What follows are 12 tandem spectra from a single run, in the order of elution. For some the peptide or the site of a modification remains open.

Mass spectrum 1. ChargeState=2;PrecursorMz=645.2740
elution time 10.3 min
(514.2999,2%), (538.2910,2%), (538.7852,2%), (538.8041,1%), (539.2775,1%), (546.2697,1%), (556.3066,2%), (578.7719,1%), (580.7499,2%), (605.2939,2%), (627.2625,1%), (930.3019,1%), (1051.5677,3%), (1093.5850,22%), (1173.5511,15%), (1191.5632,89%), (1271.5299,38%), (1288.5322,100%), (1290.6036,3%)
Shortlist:
#1 ERS[+79.9663]RS[+79.9663]PIER [90%]
Peaks accounted for: 514.2999 y4, 580.7499 y8++

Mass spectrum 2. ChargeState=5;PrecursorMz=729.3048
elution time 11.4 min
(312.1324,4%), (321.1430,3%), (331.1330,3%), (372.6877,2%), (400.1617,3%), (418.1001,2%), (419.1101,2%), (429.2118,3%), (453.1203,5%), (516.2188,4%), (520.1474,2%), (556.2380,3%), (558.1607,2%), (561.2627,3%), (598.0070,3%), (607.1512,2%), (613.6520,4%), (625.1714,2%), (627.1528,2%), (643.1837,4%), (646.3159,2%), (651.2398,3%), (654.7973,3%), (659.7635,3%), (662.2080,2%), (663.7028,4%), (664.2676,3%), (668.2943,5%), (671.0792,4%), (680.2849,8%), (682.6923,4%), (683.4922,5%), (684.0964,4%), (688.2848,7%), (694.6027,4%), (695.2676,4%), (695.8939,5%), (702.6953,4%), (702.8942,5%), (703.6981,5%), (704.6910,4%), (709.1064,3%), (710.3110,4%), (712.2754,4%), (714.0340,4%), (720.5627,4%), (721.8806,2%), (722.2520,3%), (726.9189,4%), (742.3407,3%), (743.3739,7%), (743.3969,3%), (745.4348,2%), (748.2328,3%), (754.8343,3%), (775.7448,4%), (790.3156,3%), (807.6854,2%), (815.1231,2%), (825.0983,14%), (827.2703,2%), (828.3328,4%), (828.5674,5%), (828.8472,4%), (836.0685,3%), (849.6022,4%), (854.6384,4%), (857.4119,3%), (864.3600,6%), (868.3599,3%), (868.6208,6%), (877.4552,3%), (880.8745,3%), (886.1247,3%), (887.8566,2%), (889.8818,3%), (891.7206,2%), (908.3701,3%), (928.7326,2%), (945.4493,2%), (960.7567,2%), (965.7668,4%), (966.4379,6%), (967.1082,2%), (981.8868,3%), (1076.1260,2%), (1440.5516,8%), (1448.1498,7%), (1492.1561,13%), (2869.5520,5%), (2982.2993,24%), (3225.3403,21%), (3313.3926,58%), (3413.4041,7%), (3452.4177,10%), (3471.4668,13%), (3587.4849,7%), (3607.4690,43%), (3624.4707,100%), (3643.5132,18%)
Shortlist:
#1 DGGTSY[+79.9663]SPQENSHNHSALHSSNSHSSNPSNNPSK [55%]
Peaks accounted for: 429.2118 y8++, 643.1837 b6-H2O, 646.3159 y6, 683.4922 y31^5, 743.3739 y7, 748.2328 b7, 827.2703 b8-H2O, 857.4119 y8, 965.7668 y27+++, 981.8868 b18++, 1448.1498 y27++, 2982.2993 y28, 3225.3403 y29, 3413.4041 y31, 3452.4177 y32-H2O

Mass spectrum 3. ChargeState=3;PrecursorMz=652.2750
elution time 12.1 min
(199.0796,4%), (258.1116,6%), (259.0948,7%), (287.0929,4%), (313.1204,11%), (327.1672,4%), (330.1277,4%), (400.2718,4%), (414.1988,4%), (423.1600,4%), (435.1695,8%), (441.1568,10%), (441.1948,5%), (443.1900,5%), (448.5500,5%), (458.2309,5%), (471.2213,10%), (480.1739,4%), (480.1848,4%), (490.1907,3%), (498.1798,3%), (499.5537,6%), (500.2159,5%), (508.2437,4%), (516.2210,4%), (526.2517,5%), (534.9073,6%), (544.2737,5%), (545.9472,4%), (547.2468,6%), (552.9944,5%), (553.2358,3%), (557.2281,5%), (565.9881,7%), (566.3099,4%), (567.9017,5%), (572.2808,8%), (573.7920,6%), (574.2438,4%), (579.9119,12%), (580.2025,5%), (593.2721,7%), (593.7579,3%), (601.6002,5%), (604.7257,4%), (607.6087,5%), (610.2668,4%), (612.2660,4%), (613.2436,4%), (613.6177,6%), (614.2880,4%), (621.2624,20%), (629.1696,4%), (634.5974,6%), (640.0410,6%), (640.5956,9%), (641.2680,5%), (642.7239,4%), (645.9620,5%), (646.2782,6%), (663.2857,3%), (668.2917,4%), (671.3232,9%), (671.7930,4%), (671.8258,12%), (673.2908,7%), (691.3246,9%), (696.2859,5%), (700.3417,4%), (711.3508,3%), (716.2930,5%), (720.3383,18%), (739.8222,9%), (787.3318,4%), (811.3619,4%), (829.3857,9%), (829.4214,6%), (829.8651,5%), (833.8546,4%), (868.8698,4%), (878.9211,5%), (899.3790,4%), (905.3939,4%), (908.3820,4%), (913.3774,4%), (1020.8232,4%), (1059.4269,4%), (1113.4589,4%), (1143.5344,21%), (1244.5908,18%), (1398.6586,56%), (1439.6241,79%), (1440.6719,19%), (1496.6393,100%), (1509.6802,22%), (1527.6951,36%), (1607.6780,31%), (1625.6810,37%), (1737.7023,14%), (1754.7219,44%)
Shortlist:
#1 EAEEGPTGASESQDS[+79.9663]PRK [60%]
#2 EAEEGPTGASES[+79.9663]QDSPRK [20%]
#3 EAEEGPTGAS[+79.9663]ESQDSPRK [15%]
The peaks do not settle the modification site.
Peaks accounted for, taking the likeliest candidate: 259.0948 internal EE, 327.1672 internal PTGA, 330.1277 b3, 400.2718 y3, 414.1988 internal PTGAS, 441.1568 b4-H2O, 498.1798 b5-H2O, 508.2437 y9-H3PO4++, 557.2281 y9++, 572.2808 y11-H3PO4++, 612.2660 y11-H2O++, 613.2436 b6, 621.2624 y11++, 646.2782 parent-H2O+++, 671.3232 y13-H3PO4++, 671.7930 y12++, 671.8258 y13-H3PO4++ M+1, 696.2859 b7-H2O, 739.8222 y14-H2O++, 868.8698 y16-H2O++, 913.3774 y17++, 1113.4589 y9, 1143.5344 y11-H3PO4, 1244.5908 y12-H3PO4, 1398.6586 y14-H3PO4, 1439.6241 y13, 1496.6393 y14, 1527.6951 y15-H3PO4, 1607.6780 y15-H2O, 1625.6810 y15, 1737.7023 y16-NH3, 1754.7219 y16

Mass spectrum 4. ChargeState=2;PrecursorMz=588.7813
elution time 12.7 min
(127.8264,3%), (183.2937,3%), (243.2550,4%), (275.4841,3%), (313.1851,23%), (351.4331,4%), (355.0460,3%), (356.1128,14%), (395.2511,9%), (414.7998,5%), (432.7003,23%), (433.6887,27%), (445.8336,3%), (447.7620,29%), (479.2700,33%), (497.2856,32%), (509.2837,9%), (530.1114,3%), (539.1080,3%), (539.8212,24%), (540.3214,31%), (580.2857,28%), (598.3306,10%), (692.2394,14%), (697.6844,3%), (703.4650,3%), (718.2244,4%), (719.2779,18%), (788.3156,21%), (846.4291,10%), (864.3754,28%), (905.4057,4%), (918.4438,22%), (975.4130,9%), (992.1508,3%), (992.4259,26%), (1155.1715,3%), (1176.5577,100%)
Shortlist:
#1 ALQHSY[+79.9663]LHK [80%]
Peaks accounted for: 313.1851 b3, 432.7003 y6++, 864.3754 y6, 975.4130 y7-NH3, 992.4259 y7, 1176.5577 parent

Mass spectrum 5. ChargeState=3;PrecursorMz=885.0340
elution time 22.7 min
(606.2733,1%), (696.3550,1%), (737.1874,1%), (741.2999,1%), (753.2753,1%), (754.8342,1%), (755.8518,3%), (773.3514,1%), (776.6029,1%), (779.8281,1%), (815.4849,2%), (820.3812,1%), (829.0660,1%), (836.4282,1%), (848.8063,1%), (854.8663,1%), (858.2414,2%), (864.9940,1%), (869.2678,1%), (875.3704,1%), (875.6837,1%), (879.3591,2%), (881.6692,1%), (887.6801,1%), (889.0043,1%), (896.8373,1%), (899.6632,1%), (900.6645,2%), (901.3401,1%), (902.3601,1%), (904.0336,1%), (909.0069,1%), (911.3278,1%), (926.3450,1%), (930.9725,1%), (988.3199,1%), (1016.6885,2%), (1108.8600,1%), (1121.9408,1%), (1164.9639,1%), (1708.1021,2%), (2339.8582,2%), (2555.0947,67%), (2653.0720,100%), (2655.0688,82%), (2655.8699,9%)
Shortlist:
#1 RRASWASENGETDAEGT[+79.9663]QMT[+79.9663]PAK [15%]
#2 RRASWASENGET[+79.9663]DAEGTQMT[+79.9663]PAK [10%]
#3 RRAS[+79.9663]WASENGETDAEGTQMT[+79.9663]PAK [10%]
#4 RRAS[+79.9663]WASENGET[+79.9663]DAEGTQMTPAK [5%]
The peaks do not settle the modification site.
Peaks accounted for, taking the likeliest candidate: 879.3591 parent-NH3+++, 911.3278 y16-NH3++, 1121.9408 y21-H3PO4++, 2653.0720 parent

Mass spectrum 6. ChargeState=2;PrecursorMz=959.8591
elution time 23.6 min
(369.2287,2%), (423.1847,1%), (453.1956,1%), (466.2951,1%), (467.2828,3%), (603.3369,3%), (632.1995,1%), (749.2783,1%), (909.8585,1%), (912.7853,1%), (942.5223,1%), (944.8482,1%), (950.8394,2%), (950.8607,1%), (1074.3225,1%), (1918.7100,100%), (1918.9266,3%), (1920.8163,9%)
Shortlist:
#1 STAY[+79.9663]EDYYY[+79.9663]HPPPR [15%]
#2 STAY[+79.9663]EDY[+79.9663]YYHPPPR [10%]
#3 STAYEDY[+79.9663]YY[+79.9663]HPPPR [5%]
#4 S[+79.9663]TAYEDY[+79.9663]YYHPPPR [5%]
The peaks do not settle the modification site.
Peaks accounted for, taking the likeliest candidate: 369.2287 y3, 603.3369 y5, 632.1995 b5, 950.8607 parent-H2O++, 1918.7100 parent

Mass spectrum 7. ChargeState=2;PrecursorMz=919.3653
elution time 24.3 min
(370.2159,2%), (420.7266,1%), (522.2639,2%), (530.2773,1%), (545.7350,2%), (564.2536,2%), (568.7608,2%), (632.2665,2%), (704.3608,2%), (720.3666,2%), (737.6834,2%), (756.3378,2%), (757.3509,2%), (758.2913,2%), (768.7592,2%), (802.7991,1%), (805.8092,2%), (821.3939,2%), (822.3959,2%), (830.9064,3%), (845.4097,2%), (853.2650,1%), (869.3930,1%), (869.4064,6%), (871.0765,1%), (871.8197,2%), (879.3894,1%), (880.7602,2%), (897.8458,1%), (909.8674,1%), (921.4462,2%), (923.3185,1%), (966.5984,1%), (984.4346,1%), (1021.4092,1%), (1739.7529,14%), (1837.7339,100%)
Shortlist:
#1 RSQWES[+79.9663]PS[+79.9663]PTPSYR [45%]
#2 RS[+79.9663]QWESPS[+79.9663]PTPSYR [15%]
The peaks do not settle the modification site.
Peaks accounted for, taking the likeliest candidate: 522.2639 y4, 720.3666 y6, 756.3378 b6-H3PO4, 984.4346 y8, 1837.7339 parent

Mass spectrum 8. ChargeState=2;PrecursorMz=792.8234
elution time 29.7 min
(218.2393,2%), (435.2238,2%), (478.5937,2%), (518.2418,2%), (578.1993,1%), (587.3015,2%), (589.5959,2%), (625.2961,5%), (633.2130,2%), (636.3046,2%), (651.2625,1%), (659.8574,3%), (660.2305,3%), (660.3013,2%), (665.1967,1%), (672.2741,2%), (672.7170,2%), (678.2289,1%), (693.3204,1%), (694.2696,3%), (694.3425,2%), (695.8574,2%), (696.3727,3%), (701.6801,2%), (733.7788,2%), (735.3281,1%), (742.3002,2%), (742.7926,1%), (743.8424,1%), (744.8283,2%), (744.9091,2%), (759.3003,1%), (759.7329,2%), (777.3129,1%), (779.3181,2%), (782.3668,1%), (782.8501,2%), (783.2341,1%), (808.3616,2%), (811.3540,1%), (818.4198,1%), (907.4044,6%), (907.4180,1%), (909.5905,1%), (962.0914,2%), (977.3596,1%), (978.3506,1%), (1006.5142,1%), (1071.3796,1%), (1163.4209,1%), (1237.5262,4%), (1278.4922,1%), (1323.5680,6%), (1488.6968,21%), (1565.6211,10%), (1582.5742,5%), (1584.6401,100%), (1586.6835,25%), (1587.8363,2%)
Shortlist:
#1 TC[+57.0215]SDDVVDY[+79.9663]FKR [90%]
Peaks accounted for: 660.2305 b6-H2O, 678.2289 b6, 693.3204 y4, 733.7788 y11-NH3++, 742.3002 y11++, 743.8424 parent-H3PO4++, 759.3003 b7-H2O, 777.3129 b7, 907.4044 y6, 1323.5680 y10, 1584.6401 parent

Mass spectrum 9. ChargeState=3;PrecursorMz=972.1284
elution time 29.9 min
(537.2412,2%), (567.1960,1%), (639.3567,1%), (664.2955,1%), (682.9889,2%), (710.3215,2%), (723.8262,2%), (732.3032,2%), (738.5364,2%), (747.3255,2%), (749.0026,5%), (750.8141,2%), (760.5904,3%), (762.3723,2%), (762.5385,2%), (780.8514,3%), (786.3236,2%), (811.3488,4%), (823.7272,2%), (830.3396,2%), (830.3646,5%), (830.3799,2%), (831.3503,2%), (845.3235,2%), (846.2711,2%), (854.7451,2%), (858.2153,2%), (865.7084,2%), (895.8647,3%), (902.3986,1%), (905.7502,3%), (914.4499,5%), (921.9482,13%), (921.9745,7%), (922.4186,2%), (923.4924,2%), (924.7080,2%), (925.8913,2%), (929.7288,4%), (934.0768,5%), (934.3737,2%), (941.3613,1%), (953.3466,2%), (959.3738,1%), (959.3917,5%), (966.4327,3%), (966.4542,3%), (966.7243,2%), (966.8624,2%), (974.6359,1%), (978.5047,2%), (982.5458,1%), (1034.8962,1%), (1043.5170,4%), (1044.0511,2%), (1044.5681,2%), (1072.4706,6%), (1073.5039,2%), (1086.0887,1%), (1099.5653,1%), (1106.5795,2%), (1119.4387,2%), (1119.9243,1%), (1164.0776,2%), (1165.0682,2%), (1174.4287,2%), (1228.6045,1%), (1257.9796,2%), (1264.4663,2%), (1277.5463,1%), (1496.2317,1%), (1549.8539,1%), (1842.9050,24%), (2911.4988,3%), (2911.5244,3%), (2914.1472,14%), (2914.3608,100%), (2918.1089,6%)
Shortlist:
#1 EAEEEELEIPPQY[+79.9663]QAGGSGIHRPVAK [90%]
Peaks accounted for: 639.3567 y13++, 830.3396 b7, 921.9482 y17++, 941.3613 b8-H2O, 959.3917 b8, 966.4542 parent-NH3+++, 978.5047 y18++, 1072.4706 b9, 1099.5653 y20++, 1164.0776 y21++, 1228.6045 y22++, 1842.9050 y17, 2914.3608 parent

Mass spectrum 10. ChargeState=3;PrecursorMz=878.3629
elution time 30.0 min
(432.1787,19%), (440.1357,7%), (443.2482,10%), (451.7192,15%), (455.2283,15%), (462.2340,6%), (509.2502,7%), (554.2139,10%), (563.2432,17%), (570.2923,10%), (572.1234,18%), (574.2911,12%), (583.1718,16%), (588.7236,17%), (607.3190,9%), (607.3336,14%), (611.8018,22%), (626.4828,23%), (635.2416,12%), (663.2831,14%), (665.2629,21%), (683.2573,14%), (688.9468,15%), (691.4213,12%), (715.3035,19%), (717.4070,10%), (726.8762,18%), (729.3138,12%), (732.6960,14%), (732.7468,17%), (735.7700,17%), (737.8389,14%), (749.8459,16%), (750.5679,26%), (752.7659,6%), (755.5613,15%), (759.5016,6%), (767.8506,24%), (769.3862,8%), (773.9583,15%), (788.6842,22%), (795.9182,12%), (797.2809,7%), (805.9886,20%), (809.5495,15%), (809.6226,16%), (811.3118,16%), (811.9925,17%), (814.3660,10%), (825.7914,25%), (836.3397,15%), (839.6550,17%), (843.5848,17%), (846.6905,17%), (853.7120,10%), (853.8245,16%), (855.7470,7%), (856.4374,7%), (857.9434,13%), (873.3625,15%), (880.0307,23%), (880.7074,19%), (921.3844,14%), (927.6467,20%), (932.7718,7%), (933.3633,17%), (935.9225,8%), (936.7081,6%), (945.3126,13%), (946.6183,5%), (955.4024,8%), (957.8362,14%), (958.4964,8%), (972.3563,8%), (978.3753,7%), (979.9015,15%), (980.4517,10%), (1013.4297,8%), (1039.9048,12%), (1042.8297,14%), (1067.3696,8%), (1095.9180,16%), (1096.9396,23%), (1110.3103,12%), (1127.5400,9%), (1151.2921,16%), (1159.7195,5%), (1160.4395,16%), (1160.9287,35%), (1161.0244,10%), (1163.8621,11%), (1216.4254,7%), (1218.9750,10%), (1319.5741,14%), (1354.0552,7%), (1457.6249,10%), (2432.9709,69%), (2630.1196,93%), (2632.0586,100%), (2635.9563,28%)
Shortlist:
#1 TVIEYYSASNGEPDEDAY[+79.9663]DMRK [90%]
Peaks accounted for: 432.1787 y6++, 443.2482 b4, 554.2139 y8++, 769.3862 b6, 853.8245 y14++, 978.3753 y7, 1095.9180 y18++, 1160.4395 y19++, 2432.9709 y20

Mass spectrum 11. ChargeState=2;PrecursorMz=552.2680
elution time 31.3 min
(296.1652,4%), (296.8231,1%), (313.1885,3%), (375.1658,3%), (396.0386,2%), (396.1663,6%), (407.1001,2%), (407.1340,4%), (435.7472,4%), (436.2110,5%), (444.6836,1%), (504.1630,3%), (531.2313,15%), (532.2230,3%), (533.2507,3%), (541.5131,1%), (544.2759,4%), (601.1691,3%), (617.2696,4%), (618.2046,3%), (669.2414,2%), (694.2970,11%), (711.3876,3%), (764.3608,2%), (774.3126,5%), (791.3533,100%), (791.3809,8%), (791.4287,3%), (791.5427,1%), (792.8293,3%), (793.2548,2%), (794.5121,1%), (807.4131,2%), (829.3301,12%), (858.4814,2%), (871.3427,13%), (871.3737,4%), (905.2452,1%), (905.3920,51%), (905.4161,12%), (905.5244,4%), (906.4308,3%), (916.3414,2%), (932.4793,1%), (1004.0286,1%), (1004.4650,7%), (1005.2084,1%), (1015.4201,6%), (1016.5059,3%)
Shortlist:
#1 VVNPYY[+79.9663]LR [95%]
Peaks accounted for: 296.1652 b3-NH3, 313.1885 b3, 375.1658 internal NPY, 407.1001 internal YY[+79.9663], 444.6836 y6-NH3++, 531.2313 y3, 694.2970 y4, 791.3533 y5, 905.3920 y6, 1004.4650 y7

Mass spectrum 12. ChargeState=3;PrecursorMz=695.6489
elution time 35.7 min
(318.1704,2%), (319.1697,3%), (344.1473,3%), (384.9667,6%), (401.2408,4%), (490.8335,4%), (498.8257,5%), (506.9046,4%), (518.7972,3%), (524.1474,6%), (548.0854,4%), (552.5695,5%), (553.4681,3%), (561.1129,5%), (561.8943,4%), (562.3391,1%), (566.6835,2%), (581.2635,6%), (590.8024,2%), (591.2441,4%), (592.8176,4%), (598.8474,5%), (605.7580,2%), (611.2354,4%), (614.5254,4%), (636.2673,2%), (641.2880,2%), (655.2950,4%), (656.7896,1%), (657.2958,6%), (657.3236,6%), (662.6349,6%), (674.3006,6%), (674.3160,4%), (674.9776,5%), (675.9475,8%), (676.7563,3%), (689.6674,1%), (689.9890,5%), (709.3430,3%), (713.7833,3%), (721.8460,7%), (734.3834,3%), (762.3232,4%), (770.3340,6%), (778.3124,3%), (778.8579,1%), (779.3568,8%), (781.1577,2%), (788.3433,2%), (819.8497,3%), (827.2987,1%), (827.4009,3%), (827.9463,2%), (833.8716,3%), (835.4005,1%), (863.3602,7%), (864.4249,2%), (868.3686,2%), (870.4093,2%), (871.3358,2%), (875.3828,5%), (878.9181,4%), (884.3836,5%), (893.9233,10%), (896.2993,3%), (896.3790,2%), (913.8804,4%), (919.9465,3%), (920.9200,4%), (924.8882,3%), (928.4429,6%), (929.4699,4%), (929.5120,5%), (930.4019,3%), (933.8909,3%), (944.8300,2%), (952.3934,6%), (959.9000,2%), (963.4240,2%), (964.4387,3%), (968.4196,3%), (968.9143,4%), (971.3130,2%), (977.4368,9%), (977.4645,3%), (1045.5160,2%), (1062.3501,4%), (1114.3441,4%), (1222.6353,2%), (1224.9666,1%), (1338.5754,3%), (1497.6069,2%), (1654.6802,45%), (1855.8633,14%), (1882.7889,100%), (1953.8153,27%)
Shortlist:
#1 VETVKS[+79.9663]DNKDDDIDIDAI [60%]
#2 VET[+79.9663]VKSDNKDDDIDIDAI [30%]
The peaks do not settle the modification site.
Peaks accounted for, taking the likeliest candidate: 318.1704 y3, 713.7833 b12++, 770.3340 b13++, 778.8579 b14-H3PO4++, 819.8497 y14-H2O++, 835.4005 b15-H3PO4++, 875.3828 b15-H2O++, 884.3836 b15++, 928.4429 b17-H3PO4++, 968.4196 b17-H2O++, 968.9143 b17-NH3++, 977.4368 b17++, 1654.6802 b14, 1855.8633 b17-H3PO4, 1882.7889 b16, 1953.8153 b17

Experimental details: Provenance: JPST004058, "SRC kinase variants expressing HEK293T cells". Biological source: Homo sapiens. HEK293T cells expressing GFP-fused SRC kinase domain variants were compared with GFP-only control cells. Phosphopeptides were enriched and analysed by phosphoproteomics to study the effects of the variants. The sample: strain: HEK293T; material: cell lysate; extract: TiO2 phosphopeptide enrichment. Digestion enzyme: trypsin.